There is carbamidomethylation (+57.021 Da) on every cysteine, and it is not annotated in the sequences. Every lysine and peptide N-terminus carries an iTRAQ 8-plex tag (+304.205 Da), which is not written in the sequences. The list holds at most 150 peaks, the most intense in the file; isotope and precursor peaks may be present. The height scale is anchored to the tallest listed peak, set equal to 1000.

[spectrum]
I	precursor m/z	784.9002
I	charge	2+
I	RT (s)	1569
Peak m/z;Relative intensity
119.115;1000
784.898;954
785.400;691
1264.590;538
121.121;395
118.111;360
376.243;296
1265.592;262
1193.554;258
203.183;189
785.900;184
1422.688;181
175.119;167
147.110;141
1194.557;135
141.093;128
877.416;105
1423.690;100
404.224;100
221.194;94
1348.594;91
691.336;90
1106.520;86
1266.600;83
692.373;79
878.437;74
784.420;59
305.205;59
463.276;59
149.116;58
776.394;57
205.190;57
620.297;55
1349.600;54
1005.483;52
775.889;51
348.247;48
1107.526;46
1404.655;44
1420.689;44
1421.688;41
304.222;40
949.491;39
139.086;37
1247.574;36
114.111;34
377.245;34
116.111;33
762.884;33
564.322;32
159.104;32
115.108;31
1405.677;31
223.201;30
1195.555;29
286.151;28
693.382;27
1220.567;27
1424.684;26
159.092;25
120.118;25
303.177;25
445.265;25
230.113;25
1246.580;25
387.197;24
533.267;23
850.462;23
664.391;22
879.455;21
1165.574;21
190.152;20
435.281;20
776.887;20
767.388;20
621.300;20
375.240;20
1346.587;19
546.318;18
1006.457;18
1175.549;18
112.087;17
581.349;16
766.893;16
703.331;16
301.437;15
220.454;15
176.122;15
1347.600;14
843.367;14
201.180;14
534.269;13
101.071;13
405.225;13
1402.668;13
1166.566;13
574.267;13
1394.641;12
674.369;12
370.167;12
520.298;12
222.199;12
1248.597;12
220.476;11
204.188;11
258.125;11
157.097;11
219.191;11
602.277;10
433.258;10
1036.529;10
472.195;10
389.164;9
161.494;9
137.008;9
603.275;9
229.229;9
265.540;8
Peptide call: ASTQWASETQR (confident, 99%)
PTMs: only the fixed ones; Calculated mass: 1567.7897 Da; Mass error: -2.5 ppm; Matched intensity: 64%; Backbone bonds with an ion: 10 of 10; From protein: Putative xanthine dehydrogenase-like (C7M84_017828, A0A3R7LTW6); Protein's organism: Penaeus vannamei; Measured neutral mass: 1567.786 Da; Cleavage: one end was not made by the enzyme; Order not shown by the fragments: none
Assignments: 101.071: Q immonium, 112.087: R-NH3 immonium, 114.111: reporter, 115.108: reporter, 116.111: reporter, 118.111: reporter, 119.115: reporter, 120.118: reporter, 121.121: reporter, 159.092: W immonium, 175.119: y1, 176.122: y1 isotope, 286.151: y2-NH3, 303.177: y2, 376.243: b1, 377.245: b1 isotope, 387.197: y3-NH3, 389.164: int ASET, 404.224: y3, 405.225: y3 isotope, 435.281: a2, 445.265: b2-H2O, 463.276: b2, 533.267: y4, 534.269: y4 isotope, 546.318: b3-H2O, 564.322: b3, 620.297: y5, 621.300: y5 isotope, 674.369: b4-H2O, 691.336: y6, 775.889: prec-H2O 2+, 776.394: prec-NH3 2+, 784.898: prec 2+, 785.400: prec 2+ isotope, 785.900: prec 2+ 2nd isotope, 877.416: y7, 949.491: b6, 1005.483: y8, 1036.529: b7, 1106.520: y9, 1107.526: y9 isotope, 1165.574: b8, 1175.549: y10-H2O, 1193.554: y10, 1194.557: y10 isotope, 1195.555: y10 2nd isotope, 1248.597: b9-H2O

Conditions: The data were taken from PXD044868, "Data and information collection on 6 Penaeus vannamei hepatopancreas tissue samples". The sample derives from Penaeus vannamei. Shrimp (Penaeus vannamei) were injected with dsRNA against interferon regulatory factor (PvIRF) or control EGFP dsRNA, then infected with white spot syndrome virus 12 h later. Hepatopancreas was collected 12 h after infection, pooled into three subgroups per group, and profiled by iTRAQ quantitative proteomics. Proteins were cut into peptides with trypsin. The mass spectrometer used for acquisition was Q Exactive HF.